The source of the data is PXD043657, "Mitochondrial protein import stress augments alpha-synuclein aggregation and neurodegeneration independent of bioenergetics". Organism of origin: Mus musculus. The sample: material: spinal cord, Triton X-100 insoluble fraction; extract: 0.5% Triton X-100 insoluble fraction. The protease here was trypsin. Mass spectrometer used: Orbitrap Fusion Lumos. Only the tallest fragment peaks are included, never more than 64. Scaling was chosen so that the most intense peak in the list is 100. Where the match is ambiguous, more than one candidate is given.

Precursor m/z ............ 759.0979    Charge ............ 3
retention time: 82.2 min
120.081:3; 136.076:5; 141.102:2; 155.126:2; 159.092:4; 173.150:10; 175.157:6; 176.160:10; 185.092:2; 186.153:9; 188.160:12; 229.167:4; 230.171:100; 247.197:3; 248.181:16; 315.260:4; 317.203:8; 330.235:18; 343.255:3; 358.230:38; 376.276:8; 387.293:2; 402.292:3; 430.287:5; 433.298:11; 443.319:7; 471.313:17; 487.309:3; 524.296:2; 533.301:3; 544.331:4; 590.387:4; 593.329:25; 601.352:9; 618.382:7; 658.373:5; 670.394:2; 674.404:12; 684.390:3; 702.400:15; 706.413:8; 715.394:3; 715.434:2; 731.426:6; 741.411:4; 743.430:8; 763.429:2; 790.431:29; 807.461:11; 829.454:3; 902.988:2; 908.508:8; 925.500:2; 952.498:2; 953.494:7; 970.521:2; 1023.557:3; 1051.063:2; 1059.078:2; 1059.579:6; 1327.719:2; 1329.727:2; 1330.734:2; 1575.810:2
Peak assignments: nothing assigned
Best match: no reliable match